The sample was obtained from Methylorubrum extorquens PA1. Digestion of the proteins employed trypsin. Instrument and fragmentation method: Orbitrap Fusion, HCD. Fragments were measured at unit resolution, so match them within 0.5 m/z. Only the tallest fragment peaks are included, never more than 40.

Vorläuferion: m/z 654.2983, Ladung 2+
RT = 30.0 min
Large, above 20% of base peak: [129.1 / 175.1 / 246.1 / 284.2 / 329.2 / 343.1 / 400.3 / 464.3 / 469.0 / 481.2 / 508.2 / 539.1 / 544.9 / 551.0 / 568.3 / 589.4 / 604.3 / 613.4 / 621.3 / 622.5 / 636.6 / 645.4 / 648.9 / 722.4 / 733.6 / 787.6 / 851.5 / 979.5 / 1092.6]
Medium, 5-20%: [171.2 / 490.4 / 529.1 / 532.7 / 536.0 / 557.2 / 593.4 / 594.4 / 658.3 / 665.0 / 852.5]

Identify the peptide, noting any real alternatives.
QSLQEEEAM[Oxidation]AR (confident, 99%)

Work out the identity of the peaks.
175.1  y1
246.1  y2
329.2  b3
464.3  y4
490.4  y8++
568.3  b5-H2O
593.4  y5
645.4  prec-H2O++
722.4  y6
851.5  y7
852.5  y7 M+1
979.5  y8
1092.6  y9

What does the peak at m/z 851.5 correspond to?
At m/z 851.5: y7, corresponding to the last 7 residues (EEEAMAR), charge 1+.

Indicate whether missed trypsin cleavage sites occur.
None were missed.

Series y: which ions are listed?
y1, y2, y4, y5, y6, y7, y8 and y9.